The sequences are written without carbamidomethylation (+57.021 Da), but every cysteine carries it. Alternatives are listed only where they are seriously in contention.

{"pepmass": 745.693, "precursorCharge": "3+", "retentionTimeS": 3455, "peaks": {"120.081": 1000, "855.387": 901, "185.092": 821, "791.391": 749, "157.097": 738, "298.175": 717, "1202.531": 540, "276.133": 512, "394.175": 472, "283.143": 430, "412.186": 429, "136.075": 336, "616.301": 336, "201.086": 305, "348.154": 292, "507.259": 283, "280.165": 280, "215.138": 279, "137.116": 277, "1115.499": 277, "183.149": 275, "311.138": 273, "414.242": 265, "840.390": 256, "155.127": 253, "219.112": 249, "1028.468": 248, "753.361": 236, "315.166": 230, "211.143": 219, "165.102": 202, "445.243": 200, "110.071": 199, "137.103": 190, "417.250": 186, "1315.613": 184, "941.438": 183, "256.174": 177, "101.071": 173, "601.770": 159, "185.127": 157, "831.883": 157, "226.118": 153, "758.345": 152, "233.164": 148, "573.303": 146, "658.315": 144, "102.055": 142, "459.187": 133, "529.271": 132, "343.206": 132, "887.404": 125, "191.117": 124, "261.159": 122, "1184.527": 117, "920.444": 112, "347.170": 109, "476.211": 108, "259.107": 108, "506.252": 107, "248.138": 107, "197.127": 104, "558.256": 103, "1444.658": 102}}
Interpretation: SPLFQFAEISSSTSHSDASTK[Label:13C(6)15N(2)]
ID confidence: very strong
Theoretical neutral mass: 2234.0583 Da
Explained intensity: 71%
Bond coverage: 19 of 20
Species: Homo sapiens
Observed mass: 2234.057 Da
Order not shown by the fragments: S1-P2
Fragment assignments: 155.127 y1, 256.174 y2, 343.206 y3, 414.242 y4, 529.271 y5, 616.301 y6, 753.361 y7, 840.390 y8, 941.438 y9, 1028.468 y10, 1115.499 y11, 558.256 y11^2, 1202.531 y12, 601.770 y12^2, 1315.613 y13, 658.315 y13^2, 1444.658 y14, 758.345 y15^2, 831.883 y16^2, 185.092 b2, 298.175 b3, 445.243 b4, 573.303 b5, 920.444 b8, 137.116 y1-H2O, 412.186 y8-NH3^2, 1184.527 y12-H2O, 887.404 y17-NH3^2, 280.165 b3-H2O, 157.097 a2, 417.250 a4, 183.149 internal PL-CO, 191.117 internal FA-CO, 201.086 internal AE, 211.143 internal PL, 219.112 internal FA, 233.164 internal LF-CO, 248.138 internal FQ-CO, 261.159 internal LF, 276.133 internal FQ, 347.170 internal QFA, 348.154 internal FAE, 476.211 internal QFAE, 101.071 Imm-Q, 102.055 Imm-E, 110.071 Imm-H, 120.081 Imm-F

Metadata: The sample was taken from Homo sapiens. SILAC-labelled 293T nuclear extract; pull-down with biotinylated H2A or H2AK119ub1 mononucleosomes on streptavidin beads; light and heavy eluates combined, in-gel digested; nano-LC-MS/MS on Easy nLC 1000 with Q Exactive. Experimental condition: strain: HEK293T; material: nuclear extract pull-down; extract: mononucleosome pull-down, in-gel digest; bait: H2AK119ub1 mononucleosome and unmodified H2A mononucleosome mixed. Proteins were subjected to digestion with trypsin. Tandem mass spectra were obtained on Q Exactive by means of HCD fragmentation.